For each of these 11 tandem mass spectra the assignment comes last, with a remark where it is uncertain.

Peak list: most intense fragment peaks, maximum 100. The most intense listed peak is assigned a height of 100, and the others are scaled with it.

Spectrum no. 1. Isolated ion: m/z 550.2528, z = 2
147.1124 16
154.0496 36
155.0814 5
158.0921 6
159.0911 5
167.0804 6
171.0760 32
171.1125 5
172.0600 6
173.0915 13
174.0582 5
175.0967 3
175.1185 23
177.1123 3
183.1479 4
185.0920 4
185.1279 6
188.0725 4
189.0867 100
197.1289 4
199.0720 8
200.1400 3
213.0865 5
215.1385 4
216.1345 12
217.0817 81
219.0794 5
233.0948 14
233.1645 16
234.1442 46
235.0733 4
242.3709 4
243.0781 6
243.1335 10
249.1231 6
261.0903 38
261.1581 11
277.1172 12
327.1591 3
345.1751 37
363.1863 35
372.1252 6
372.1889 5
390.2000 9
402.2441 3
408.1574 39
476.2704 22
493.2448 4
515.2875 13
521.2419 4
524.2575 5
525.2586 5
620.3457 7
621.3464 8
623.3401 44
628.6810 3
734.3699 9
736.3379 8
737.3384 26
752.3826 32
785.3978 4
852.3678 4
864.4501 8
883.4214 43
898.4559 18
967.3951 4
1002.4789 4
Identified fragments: 147.1124 y1 +K, 234.1442 y2 +S, 363.1863 y3 +E, 476.2704 y4 +I, 623.3401 y5 +F, 752.3826 y6 +E, 883.4214 y7 +M, 217.0817 b2 +SE, 216.1345 y2-H2O, 345.1751 y3-H2O, 734.3699 y6-H2O, 199.0720 b2-H2O, 189.0867 a2, 215.1385 internal IE-CO, 233.0948 internal EM-CO, 233.1645 internal FI-CO, 243.0781 internal EM-H2O, 243.1335 internal IE, 249.1231 internal EF-CO, 261.0903 internal EM, 261.1581 internal FI, 277.1172 internal EF, 372.1889 internal EFI-H2O, 390.2000 internal EFI, 408.1574 internal MEF, 521.2419 internal MEFI
Proposed peptides:
  SEMEFIESK (confidence 0.99)
Calculated mass: 1098.4903 Da; From protein: Nuclear receptor corepressor 2 (NCOR2, Q9Y618)

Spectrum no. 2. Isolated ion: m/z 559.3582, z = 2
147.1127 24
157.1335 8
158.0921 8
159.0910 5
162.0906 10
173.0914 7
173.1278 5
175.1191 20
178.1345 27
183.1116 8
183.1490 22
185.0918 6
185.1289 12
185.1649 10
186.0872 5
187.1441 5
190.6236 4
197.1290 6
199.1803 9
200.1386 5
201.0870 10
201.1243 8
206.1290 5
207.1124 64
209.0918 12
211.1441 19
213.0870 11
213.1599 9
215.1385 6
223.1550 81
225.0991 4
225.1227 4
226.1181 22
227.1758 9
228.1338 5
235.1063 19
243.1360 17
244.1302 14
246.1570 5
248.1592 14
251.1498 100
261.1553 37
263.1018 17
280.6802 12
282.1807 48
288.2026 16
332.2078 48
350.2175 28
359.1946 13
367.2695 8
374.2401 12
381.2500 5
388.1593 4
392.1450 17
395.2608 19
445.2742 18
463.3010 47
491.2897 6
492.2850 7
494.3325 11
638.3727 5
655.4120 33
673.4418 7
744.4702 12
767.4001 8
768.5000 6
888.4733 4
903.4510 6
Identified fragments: 147.1127 y1 +K, 261.1553 y2 +N, 374.2401 y3 +L, 445.2742 y4 +A, 655.4120 y6 +PI, 768.5000 y7 +L, 251.1498 b2 +HL, 350.2175 b3 +V, 463.3010 b4 +L, 280.6802 b5++ +P, 673.4418 b6 +I, 744.4702 b7 +A, 244.1302 y2-NH3, 332.2078 b3-H2O, 223.1550 a2, 157.1335 internal IA-CO, 183.1490 internal LP-CO, 185.1289 internal IA, 185.1649 internal LV-CO, 200.1386 internal LN-CO, 211.1441 internal LP, 213.1599 internal LV, 228.1338 internal LN, 282.1807 internal PIA
Proposed peptides:
  HLVLPIALNK (confidence 0.99)
Calculated mass: 1116.7019 Da; From protein: Integrator complex subunit 14 (INTS14, Q96SY0)

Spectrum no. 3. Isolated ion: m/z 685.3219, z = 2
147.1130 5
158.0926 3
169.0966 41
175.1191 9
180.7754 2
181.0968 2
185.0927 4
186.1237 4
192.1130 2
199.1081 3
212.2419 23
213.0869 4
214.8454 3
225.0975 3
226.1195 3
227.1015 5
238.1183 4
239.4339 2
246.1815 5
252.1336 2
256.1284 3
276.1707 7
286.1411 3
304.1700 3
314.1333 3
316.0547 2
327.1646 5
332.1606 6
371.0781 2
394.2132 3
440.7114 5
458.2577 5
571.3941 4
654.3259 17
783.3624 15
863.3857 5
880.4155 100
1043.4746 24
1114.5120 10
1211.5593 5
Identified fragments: 175.1191 y1 +R, 654.3259 y6, 783.3624 y7 +E, 880.4155 y8 +P, 440.7114 y8++, 1043.4746 y9 +Y, 1114.5120 y10 +A, 1211.5593 y11 +P, 256.1284 b3 +GTP, 327.1646 b4 +A, 158.0926 y1-NH3, 863.3857 y8-NH3, 238.1183 b3-H2O, 169.0966 internal PA, 181.0968 internal TP-H2O, 199.1081 internal TP, 227.1015 internal PE, 314.1333 internal PES, 332.1606 internal PAY
Proposed peptides:
  GTPAYPESTFGSR (confidence 0.99)
Calculated mass: 1368.6310 Da; From protein: DBIRD complex subunit ZNF326 (ZNF326, Q5BKZ1)

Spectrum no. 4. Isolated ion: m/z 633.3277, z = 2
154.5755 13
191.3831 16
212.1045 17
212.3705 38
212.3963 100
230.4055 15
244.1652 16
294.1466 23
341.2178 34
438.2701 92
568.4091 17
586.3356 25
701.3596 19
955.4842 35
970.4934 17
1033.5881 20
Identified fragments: 244.1652 y2 +PK, 341.2178 y3 +P, 438.2701 y4 +P, 955.4842 y11, 212.1045 b2 +NP, 294.1466 b3-NH3
Proposed peptides:
  NPVSAGGSSAPPPK (confidence 0.90)
Calculated mass: 1264.6412 Da; From protein: Proline-rich protein 12 (PRR12, Q9ULL5)

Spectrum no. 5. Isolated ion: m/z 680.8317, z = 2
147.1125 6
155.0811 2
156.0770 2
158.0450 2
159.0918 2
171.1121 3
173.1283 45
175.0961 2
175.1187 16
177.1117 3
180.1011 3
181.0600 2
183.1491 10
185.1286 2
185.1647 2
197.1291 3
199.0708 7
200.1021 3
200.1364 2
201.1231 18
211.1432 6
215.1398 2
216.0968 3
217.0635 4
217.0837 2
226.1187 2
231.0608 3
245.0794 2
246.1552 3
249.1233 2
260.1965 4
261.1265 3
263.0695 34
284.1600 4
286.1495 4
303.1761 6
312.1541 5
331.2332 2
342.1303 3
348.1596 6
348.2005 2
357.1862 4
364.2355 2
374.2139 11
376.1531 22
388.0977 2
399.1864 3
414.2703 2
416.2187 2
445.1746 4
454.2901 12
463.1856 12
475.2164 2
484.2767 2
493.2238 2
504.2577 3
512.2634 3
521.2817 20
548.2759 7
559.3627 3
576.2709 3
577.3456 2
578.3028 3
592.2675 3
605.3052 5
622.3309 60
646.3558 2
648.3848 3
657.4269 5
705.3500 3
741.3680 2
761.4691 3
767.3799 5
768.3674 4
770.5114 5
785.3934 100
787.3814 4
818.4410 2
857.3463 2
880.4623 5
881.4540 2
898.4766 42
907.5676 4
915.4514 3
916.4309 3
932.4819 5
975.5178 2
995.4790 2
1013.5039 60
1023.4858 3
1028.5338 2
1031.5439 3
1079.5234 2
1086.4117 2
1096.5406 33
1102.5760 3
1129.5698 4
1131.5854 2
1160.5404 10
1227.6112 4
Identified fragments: 175.1187 y1 +R, 898.4766 y8, 1013.5039 y9 +D, 261.1265 b2 +M[Oxidation]L, 348.1596 b3 +S, 463.1856 b4 +D, 880.4623 y8-H2O, 881.4540 y8-NH3, 197.1291 b2-CH4SO, 284.1600 b3-CH4SO, 399.1864 b4-CH4SO, 445.1746 b4-H2O
Proposed peptides:
  M[Oxidation]LSDSHGVETIR (confidence 0.75)

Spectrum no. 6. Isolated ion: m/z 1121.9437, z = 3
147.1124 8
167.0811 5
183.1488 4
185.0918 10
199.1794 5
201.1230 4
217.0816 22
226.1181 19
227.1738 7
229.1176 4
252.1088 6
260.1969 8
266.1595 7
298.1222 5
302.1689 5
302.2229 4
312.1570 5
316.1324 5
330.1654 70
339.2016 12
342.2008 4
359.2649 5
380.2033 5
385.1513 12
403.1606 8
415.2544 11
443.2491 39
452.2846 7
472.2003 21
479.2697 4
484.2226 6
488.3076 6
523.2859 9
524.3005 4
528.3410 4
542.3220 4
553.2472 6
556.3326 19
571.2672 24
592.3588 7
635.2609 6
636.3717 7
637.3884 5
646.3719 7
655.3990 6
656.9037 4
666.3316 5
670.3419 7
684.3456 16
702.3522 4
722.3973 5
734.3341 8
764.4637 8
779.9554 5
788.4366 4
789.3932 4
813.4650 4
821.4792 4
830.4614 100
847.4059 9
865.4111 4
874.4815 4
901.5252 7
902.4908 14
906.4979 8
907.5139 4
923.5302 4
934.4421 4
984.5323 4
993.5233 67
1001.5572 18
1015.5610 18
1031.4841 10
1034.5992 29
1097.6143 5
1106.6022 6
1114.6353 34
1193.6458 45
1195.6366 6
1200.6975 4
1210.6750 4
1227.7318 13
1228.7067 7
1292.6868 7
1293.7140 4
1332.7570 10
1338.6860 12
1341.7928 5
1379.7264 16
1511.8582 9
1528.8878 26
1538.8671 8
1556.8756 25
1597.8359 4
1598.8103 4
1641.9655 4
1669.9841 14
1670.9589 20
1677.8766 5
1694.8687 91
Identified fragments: 147.1124 y1 +K, 260.1969 y2 +L, 359.2649 y3 +V, 488.3076 y4 +E, 646.3719 y6 +SA, 830.4614 y8 +PS, 993.5233 y9 +Y, 1106.6022 y10 +I, 1193.6458 y11 +S, 1379.7264 y13 +SV, 1694.8687 y16 +PSM, 217.0816 b2 +TD, 330.1654 b3 +L, 443.2491 b4 +L, 556.3326 b5 +L, 655.3990 b6 +V, 906.4979 b8 +NH, 1034.5992 b9 +K, 722.3973 b13++, 1556.8756 b14 +I, 542.3220 y5-NH3, 312.1570 b3-H2O, 637.3884 b6-H2O, 1114.6353 b10-NH3, 1538.8671 b14-H2O, 984.5323 b18-NH3++, 302.1689 a3, 415.2544 a4, 528.3410 a5, 1528.8878 a14, 167.0811 internal PS-H2O, 185.0918 internal PS, 199.1794 internal LL-CO, 201.1230 internal SI, 226.1181 internal PQ, 227.1738 internal LL, 229.1176 internal DL, 252.1088 internal NH, 266.1595 internal HK, 298.1222 internal PSM-H2O, 316.1324 internal PSM, 339.2016 internal PQI, 342.2008 internal DLL, 380.2033 internal NHK, 403.1606 internal PSMS, 452.2846 internal PQII, 472.2003 internal PSSAE, 479.2697 internal VNHK, 523.2859 internal PSPQI, 571.2672 internal PSSAEV, 636.3717 internal PSPQII
Proposed peptides:
  TDLLLVNHKPSPQIIPSMSVSIYPSSAEVLK (confidence 0.99)
Calculated mass: 3362.8160 Da; From protein: Lysine-specific demethylase 6A (KDM6A, O15550)

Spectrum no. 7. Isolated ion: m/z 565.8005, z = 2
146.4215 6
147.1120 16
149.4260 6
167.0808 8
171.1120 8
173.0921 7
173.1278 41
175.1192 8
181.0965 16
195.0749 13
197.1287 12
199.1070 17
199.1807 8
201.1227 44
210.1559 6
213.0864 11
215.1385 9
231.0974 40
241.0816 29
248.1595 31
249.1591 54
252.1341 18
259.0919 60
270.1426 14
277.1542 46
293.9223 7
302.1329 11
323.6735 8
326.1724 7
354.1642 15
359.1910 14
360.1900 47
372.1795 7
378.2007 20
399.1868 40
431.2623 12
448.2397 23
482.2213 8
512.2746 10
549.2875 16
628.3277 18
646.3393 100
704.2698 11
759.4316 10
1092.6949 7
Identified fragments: 147.1120 y1 +K, 248.1595 y2 +T, 448.2397 y4 +AE, 549.2875 y5 +T, 646.3393 y6 +P, 323.6735 y6++, 259.0919 b2 +EE, 372.1795 b3 +L, 359.1910 y3-H2O, 628.3277 y6-H2O, 241.0816 b2-H2O, 354.1642 b3-H2O, 231.0974 a2, 171.1120 internal PT-CO, 173.0921 internal TA, 181.0965 internal PT-H2O, 199.1070 internal PT, 252.1341 internal PTA-H2O, 270.1426 internal PTA, 302.1329 internal TAE, 399.1868 internal PTAE
Proposed peptides:
  EELLPTAETK (confidence 0.99)
Calculated mass: 1129.5867 Da; From protein: Nuclear receptor-interacting protein 1 (NRIP1, P48552)

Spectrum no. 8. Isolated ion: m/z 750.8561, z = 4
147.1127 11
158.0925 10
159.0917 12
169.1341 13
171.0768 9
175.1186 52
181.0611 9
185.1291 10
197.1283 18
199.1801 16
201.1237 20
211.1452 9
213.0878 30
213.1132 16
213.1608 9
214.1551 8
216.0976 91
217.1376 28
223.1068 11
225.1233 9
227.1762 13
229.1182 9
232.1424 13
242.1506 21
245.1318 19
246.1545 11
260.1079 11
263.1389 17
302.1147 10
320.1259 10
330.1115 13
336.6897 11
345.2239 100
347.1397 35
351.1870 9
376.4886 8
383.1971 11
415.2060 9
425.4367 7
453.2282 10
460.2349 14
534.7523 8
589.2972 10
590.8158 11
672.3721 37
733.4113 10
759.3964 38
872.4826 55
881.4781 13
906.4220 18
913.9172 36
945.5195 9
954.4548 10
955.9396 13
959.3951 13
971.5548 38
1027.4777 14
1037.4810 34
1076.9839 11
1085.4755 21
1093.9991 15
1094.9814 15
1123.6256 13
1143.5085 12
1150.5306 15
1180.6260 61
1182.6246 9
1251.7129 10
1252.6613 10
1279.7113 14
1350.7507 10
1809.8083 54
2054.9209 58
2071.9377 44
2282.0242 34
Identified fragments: 175.1186 y1 +R, 913.9172 y15++, 2071.9377 y18 +GST, 1093.9991 y19++ +D, 1150.5306 y20++ +L, 216.0976 b2 +TN, 347.1397 b3 +M, 158.0925 y1-NH3, 1809.8083 y15-NH3, 955.9396 y16-NH3++, 2054.9209 y18-NH3, 1027.4777 y18-H2O++, 1085.4755 y19-NH3++, 2282.0242 y20-H2O, 330.1115 b3-NH3
Proposed peptides:
  TNMLLQLDGSTPICEDIGRQM[Oxidation]LCYNR (confidence 0.90)
Calculated mass: 2999.3973 Da; From protein: Mitochondrial-processing peptidase subunit beta (PMPCB, O75439)

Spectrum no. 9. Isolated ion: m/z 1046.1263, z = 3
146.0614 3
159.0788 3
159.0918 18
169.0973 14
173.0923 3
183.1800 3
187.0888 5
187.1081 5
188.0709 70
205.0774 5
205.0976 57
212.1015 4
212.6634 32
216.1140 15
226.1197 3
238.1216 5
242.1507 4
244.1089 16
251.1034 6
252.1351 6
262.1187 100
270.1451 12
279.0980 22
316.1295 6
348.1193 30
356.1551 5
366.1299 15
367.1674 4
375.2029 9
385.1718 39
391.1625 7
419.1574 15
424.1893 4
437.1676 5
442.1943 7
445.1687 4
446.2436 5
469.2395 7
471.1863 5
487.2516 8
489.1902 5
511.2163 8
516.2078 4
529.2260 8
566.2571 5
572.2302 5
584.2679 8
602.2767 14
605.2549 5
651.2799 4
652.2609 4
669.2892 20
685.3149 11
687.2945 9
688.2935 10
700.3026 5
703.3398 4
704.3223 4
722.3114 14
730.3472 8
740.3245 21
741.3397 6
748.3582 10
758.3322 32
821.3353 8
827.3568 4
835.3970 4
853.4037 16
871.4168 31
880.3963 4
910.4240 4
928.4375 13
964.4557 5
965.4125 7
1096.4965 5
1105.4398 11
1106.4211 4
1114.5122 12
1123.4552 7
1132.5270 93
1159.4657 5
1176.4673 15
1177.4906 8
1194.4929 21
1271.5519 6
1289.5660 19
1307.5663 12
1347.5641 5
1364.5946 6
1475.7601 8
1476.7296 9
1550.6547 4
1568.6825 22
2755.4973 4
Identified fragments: 424.1893 y8++, 1123.4552 y10 +M[Oxidation]E, 1194.4929 y11 +A, 1364.5946 y25++, 205.0976 b2 +GF, 262.1187 b3 +G, 1105.4398 y10-H2O, 1106.4211 y10-NH3, 187.0888 b2-H2O, 244.1089 b3-H2O, 1568.6825 p++, 348.1193 internal EAM[Oxidation]
Proposed peptides:
  GFGFVDFNSEEDAKAAKEAM[Oxidation]EDGEIDGNK (confidence 0.60)

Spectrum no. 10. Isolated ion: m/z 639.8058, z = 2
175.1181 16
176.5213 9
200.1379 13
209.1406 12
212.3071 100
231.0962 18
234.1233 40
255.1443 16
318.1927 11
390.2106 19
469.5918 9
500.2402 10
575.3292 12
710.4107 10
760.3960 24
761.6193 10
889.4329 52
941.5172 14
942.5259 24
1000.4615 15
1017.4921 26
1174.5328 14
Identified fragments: 175.1181 y1 +R, 390.2106 y3 +NT, 760.3960 y6 +EQI, 889.4329 y7 +E, 1017.4921 y8 +Q, 1000.4615 y8-NH3, 500.2402 y8-H2O++, 234.1233 a2
Proposed peptides:
  NFQEEQINTR (confidence 0.99)
Calculated mass: 1277.6000 Da; From protein: DnaJ homolog subfamily C member 10 (DNAJC10, Q8IXB1)

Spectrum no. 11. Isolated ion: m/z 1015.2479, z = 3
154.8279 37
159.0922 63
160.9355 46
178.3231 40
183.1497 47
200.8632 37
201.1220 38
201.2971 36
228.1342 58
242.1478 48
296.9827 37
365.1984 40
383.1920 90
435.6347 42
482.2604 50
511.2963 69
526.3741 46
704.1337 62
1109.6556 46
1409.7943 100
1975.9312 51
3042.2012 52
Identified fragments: 1109.6556 y19++, 365.1984 b6++, 511.2963 b9-NH3++, 159.0922 W immonium
Proposed peptides:
  RGLLCWPVLLLLLQPWETQLQLTGPR (confidence 0.60)

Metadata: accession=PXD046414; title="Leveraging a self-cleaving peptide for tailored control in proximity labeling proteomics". Species sampled: Homo sapiens. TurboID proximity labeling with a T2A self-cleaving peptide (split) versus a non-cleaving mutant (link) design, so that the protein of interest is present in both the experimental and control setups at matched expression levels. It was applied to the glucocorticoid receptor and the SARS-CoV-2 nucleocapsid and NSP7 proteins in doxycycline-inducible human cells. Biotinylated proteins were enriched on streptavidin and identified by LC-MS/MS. Digestion enzyme: trypsin. The instrument was Q Exactive HF. Fragment peaks have been charge-reduced to 1+ wherever their charge could be determined.